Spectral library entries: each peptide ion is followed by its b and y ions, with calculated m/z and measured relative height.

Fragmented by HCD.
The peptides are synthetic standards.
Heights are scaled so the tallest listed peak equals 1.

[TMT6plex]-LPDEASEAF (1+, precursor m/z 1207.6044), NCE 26
Masse 343.25 Int. 0.820 [b1]
Masse 440.31 Int. 0.040 [b2]
Masse 555.33 Int. 0.730 [b3]
Masse 684.38 Int. 0.450 [b4]
Masse 755.41 Int. 0.480 [b5]
Masse 842.45 Int. 0.330 [b6]
Masse 865.36 Int. 0.940 [y8]
Masse 971.49 Int. 0.990 [b7]
Masse 1042.53 Int. 1.000 [b8]

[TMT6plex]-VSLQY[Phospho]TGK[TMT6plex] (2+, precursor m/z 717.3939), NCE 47
Masse 329.24 Int. 0.930 [b1]
Masse 376.28 Int. 0.350 [y1]
Masse 416.27 Int. 1.000 [b2]
Masse 433.30 Int. 0.450 [y2]
Masse 529.35 Int. 0.310 [b3]
Masse 534.34 Int. 0.380 [y3]
Masse 657.41 Int. 0.370 [b4]
Masse 777.37 Int. 0.080 [y4]
Masse 900.44 Int. 0.050 [b5]
Masse 1105.55 Int. 0.030 [y7]

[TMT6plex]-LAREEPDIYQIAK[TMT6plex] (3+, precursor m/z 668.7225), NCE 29
Masse 285.70 Int. 0.020 [b3(2+)]
Masse 344.73 Int. 0.010 [y4(2+)]
Masse 350.22 Int. 0.020 [b4(2+)]
Masse 376.28 Int. 0.140 [y1]
Masse 414.74 Int. 0.230 [b5(2+)]
Masse 447.31 Int. 0.400 [y2]
Masse 520.78 Int. 1.000 [b7(2+)]
Masse 560.40 Int. 0.290 [y3]
Masse 577.32 Int. 0.150 [b8(2+)]
Masse 658.86 Int. 0.330 [b9(2+)]
Masse 688.46 Int. 0.150 [y4]
Masse 722.89 Int. 0.700 [b10(2+)]
Masse 779.43 Int. 0.250 [b11(2+)]
Masse 814.95 Int. 0.120 [b12(2+)]
Masse 828.48 Int. 0.010 [b5]
Masse 831.46 Int. 0.040 [y12(2+)]
Masse 851.52 Int. 0.080 [y5]
Masse 925.53 Int. 0.130 [b6]
Masse 964.60 Int. 0.270 [y6]
Masse 1040.56 Int. 0.040 [b7]
Masse 1153.64 Int. 0.060 [b8]
Masse 1176.68 Int. 0.090 [y8]
Masse 1316.70 Int. 0.050 [b9]
Masse 1444.76 Int. 0.020 [b10]

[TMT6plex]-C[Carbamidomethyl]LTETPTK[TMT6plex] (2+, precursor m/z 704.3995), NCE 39
Masse 376.28 Int. 0.430 [y1]
Masse 390.20 Int. 0.750 [b1]
Masse 477.32 Int. 0.050 [y2]
Masse 503.28 Int. 0.340 [b2]
Masse 574.38 Int. 1.000 [y3]
Masse 604.33 Int. 0.270 [b3]
Masse 675.42 Int. 0.420 [y4]
Masse 733.38 Int. 0.540 [b4]
Masse 804.47 Int. 0.170 [y5]
Masse 834.42 Int. 0.540 [b5]
Masse 905.51 Int. 0.230 [y6]
Masse 1018.60 Int. 0.160 [y7]
Masse 1032.52 Int. 0.060 [b7]

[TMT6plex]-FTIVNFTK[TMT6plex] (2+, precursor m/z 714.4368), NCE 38
Masse 376.28 Int. 0.773 [y1]
Masse 377.24 Int. 0.909 [b1]
Masse 477.32 Int. 0.557 [y2]
Masse 478.29 Int. 1.000 [b2]
Masse 591.37 Int. 0.716 [b3]
Masse 624.39 Int. 0.352 [y3]
Masse 690.44 Int. 0.466 [b4]
Masse 738.43 Int. 0.523 [y4]
Masse 804.48 Int. 0.295 [b5]
Masse 837.50 Int. 0.386 [y5]
Masse 950.59 Int. 0.136 [y6]
Masse 951.55 Int. 0.182 [b6]
Masse 1051.63 Int. 0.216 [y7]

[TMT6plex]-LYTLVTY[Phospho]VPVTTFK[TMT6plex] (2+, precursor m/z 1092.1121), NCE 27
Masse 343.25 Int. 0.320 [b1]
Masse 376.28 Int. 0.300 [y1]
Masse 506.32 Int. 0.320 [b2]
Masse 523.34 Int. 0.220 [y2]
Masse 607.37 Int. 0.300 [b3]
Masse 624.39 Int. 0.220 [y3]
Masse 720.45 Int. 0.610 [b4]
Masse 725.44 Int. 0.530 [y4]
Masse 819.52 Int. 0.770 [b5]
Masse 920.57 Int. 0.250 [b6]
Masse 921.56 Int. 1.000 [y6]
Masse 1020.63 Int. 0.290 [y7]
Masse 1163.60 Int. 0.210 [b7]
Masse 1262.66 Int. 0.700 [b8]
Masse 1263.66 Int. 0.430 [y8]
Masse 1364.71 Int. 0.530 [y9]
Masse 1458.78 Int. 0.240 [b10]
Masse 1463.77 Int. 0.350 [y10]
Masse 1576.86 Int. 0.130 [y11]
Masse 1677.91 Int. 0.120 [y12]
Masse 1840.97 Int. 0.080 [y13]

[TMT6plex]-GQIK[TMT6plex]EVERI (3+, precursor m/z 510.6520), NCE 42
Masse 132.10 Int. 0.060 [y1]
Masse 287.19 Int. 0.100 [b1]
Masse 288.20 Int. 0.280 [y2]
Masse 415.25 Int. 0.430 [b2]
Masse 417.25 Int. 0.040 [y3]
Masse 443.30 Int. 0.420 [b4(2+)]
Masse 501.81 Int. 0.110 [y6(2+)]
Masse 507.82 Int. 1.000 [b5(2+)]
Masse 516.31 Int. 0.150 [y4]
Masse 528.33 Int. 0.120 [b3]
Masse 557.36 Int. 0.310 [b6(2+)]
Masse 558.35 Int. 0.080 [y7(2+)]
Masse 621.88 Int. 0.550 [b7(2+)]
Masse 622.38 Int. 0.350 [y8(2+)]
Masse 645.36 Int. 0.090 [y5]
Masse 1002.61 Int. 0.010 [y6]

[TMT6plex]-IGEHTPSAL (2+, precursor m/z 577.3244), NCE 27
Masse 203.14 Int. 0.030 [y2]
Masse 290.17 Int. 0.050 [y3]
Masse 333.69 Int. 0.060 [b4(2+)]
Masse 343.25 Int. 0.020 [b1]
Masse 384.22 Int. 0.250 [b5(2+)]
Masse 387.22 Int. 1.000 [y4]
Masse 432.74 Int. 0.040 [b6(2+)]
Masse 476.26 Int. 0.340 [b7(2+)]
Masse 488.27 Int. 0.150 [y5]
Masse 511.78 Int. 0.510 [b8(2+)]
Masse 529.32 Int. 0.080 [b3]
Masse 666.38 Int. 0.240 [b4]
Masse 767.42 Int. 0.810 [b5]

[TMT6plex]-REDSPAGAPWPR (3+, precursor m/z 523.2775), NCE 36
Masse 175.12 Int. 0.070 [y1]
Masse 193.64 Int. 0.020 [b1(2+)]
Masse 258.16 Int. 0.030 [b2(2+)]
Masse 272.17 Int. 0.080 [y2]
Masse 278.16 Int. 0.080 [y4(2+)]
Masse 315.67 Int. 1.000 [b3(2+)]
Masse 359.19 Int. 0.140 [b4(2+)]
Masse 407.72 Int. 0.040 [b5(2+)]
Masse 426.23 Int. 0.010 [y8(2+)]
Masse 443.24 Int. 0.060 [b6(2+)]
Masse 458.25 Int. 0.040 [y3]
Masse 471.75 Int. 0.130 [b7(2+)]
Masse 507.26 Int. 0.220 [b8(2+)]
Masse 555.30 Int. 0.230 [y4]
Masse 555.79 Int. 0.070 [b9(2+)]
Masse 626.34 Int. 0.040 [y5]
Masse 630.34 Int. 0.040 [b3]
Masse 648.83 Int. 0.050 [b10(2+)]
Masse 683.36 Int. 0.170 [y6]
Masse 697.36 Int. 0.020 [b11(2+)]
Masse 717.37 Int. 0.020 [b4]
Masse 754.40 Int. 0.100 [y7]
Masse 851.45 Int. 0.170 [y8]
Masse 938.48 Int. 0.280 [y9]
Masse 942.48 Int. 0.030 [b7]
Masse 1013.52 Int. 0.060 [b8]

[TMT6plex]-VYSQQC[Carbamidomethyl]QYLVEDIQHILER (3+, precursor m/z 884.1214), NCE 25
Masse 175.12 Int. 0.437 [y1]
Masse 304.16 Int. 0.127 [y2]
Masse 329.24 Int. 0.146 [b1]
Masse 417.25 Int. 0.382 [y3]
Masse 454.77 Int. 0.255 [y7(2+)]
Masse 492.30 Int. 0.164 [b2]
Masse 512.28 Int. 0.236 [y8(2+)]
Masse 530.33 Int. 0.200 [y4]
Masse 576.80 Int. 0.127 [y9(2+)]
Masse 626.34 Int. 0.164 [y10(2+)]
Masse 667.39 Int. 0.673 [y5]
Masse 682.88 Int. 0.255 [y11(2+)]
Masse 707.39 Int. 0.309 [b4]
Masse 795.45 Int. 0.327 [y6]
Masse 835.45 Int. 0.582 [b5]
Masse 908.53 Int. 0.182 [y7]
Masse 1023.56 Int. 0.400 [y8]
Masse 1117.56 Int. 0.200 [b16(2+)]
Masse 1123.54 Int. 0.491 [b7]
Masse 1152.60 Int. 1.000 [y9]
Masse 1251.67 Int. 0.727 [y10]
Masse 1286.60 Int. 0.418 [b8]
Masse 1364.75 Int. 0.273 [y11]
Masse 1399.69 Int. 0.164 [b9]